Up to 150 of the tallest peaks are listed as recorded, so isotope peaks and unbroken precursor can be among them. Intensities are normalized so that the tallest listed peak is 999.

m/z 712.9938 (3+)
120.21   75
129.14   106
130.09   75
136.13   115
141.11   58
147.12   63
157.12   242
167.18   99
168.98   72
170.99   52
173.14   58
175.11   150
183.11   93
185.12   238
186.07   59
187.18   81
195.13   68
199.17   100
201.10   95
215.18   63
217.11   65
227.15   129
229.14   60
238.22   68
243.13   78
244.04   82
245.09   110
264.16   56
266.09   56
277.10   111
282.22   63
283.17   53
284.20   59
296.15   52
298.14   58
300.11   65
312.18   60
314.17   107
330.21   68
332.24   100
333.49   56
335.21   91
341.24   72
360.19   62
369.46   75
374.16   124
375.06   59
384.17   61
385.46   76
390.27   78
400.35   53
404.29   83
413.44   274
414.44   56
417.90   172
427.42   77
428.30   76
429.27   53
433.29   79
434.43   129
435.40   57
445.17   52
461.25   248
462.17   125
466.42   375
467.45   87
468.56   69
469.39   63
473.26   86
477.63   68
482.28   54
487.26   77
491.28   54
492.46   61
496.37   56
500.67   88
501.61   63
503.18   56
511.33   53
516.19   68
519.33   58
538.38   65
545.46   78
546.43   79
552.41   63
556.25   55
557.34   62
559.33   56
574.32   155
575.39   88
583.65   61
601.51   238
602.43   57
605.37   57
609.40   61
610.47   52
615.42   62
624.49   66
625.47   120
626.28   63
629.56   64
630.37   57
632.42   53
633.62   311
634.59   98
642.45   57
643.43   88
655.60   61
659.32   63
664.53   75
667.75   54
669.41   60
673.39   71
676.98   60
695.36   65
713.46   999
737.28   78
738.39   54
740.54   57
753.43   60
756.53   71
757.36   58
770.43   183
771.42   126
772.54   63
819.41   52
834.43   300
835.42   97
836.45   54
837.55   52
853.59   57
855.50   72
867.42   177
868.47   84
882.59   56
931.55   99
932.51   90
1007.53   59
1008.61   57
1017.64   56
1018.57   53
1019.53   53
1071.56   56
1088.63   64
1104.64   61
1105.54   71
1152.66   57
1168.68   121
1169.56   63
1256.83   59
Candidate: SPFEIISPPAS[+79.9663]PPEM[+15.9949]TGQR - good, 90%; alternatively SPFEIIS[+79.9663]PPASPPEM[+15.9949]TGQR - speculative, 10%
Localization is not certain.
Precursor error: -0.1 ppm
Explained intensity: 21%
Cleavages seen: 8 of 18
From protein: Microtubule-associated protein 1A (Map1a, Q9QYR6)
Protein positions: 1762-1780
Protein's organism: Mus musculus
Precursor neutral mass: 2135.960 Da
Order taken from the database: S1-P2, E4-I5, I6-S11, E14-T16, G17-Q18
Ions assigned for the first candidate:
157.12	a2 or y1-H2O
175.11	y1
185.12	b2
314.17	b3-H2O
332.24	b3
360.19	y3
417.90	y7++
461.25	y4 or b4
466.42	y8++
574.32	b5
633.62	y11++ or y12-H3PO4++
669.41	b6-H2O
737.28	y6
834.43	y7
835.42	y7 iso1
931.55	y8
1071.56	y10-H3PO4

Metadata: The sample is from Mus musculus. MS/MS acquired on Orbitrap Fusion Lumos. Fragment masses are of low resolution, good to about 0.5 m/z.